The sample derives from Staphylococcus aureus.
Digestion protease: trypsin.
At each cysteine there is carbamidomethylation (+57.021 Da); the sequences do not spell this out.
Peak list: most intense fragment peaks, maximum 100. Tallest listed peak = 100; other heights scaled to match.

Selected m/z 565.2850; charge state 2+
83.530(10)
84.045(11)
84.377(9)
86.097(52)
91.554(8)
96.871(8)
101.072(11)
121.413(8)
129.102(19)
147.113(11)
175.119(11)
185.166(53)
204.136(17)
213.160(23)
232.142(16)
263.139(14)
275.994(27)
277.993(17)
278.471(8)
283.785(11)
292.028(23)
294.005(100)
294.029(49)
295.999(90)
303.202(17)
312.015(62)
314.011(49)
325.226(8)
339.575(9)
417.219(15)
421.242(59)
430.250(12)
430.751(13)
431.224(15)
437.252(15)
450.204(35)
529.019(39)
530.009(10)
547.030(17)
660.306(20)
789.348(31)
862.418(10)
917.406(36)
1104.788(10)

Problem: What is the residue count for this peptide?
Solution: Residue count: 9.

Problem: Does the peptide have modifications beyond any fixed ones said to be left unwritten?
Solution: No, none.

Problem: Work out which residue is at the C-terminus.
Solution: R (arginine).

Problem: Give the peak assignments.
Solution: 175.119 y1, 417.219 y3, 660.306 y5, 789.348 y6, 917.406 y7, 213.160 b2, 450.204 y7-H2O++, 185.166 a2, 84.045 Imm-E-H2O, 86.097 Imm-L/I, 101.072 Imm-Q

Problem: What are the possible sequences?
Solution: IVQEQDNQR, probability 0.99

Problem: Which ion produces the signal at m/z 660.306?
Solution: m/z 660.306 represents y5, namely the last 5 residues (QDNQR), charge 1+.